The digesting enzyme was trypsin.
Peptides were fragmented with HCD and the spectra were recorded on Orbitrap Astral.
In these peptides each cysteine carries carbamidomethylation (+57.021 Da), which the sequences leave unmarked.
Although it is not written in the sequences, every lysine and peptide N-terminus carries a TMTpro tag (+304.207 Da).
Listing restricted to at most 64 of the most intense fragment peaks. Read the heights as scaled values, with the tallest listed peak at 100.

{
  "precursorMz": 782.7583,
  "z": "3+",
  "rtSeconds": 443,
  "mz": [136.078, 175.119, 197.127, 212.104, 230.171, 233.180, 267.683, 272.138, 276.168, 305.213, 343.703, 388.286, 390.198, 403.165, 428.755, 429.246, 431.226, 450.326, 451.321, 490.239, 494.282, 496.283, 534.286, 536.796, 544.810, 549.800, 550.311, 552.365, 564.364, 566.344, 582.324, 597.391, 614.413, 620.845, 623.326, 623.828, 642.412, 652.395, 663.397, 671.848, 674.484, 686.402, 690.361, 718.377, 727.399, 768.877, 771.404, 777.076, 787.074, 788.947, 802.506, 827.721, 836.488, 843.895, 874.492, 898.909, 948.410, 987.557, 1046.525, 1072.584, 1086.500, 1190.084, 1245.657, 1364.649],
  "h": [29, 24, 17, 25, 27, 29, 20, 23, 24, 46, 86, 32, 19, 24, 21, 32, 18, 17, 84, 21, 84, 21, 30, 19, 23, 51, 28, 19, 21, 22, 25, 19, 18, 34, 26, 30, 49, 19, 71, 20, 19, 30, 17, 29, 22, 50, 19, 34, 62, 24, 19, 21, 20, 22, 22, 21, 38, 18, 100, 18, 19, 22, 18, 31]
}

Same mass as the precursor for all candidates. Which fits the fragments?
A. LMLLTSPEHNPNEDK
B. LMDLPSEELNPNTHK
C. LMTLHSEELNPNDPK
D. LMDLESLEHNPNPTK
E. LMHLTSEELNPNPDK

E, which is LMHLTSEELNPNPDK.

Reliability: 0.99
Peak annotations: 343.703 b(3)²⁺; 451.321 y(1); 494.282 b(6)²⁺; 663.397 y(3); 549.800 b(7)-H2O²⁺; 305.213 tag ion; 777.076 precursor-NH3³⁺; 429.246 y(5)-NH3²⁺; 686.402 b(3); 623.828 b(8)²⁺ isotope; 623.326 b(8)²⁺; 874.492 y(5); 566.344 y(2); 671.848 y(9)-NH3²⁺; 1245.657 b(8); 987.557 b(6)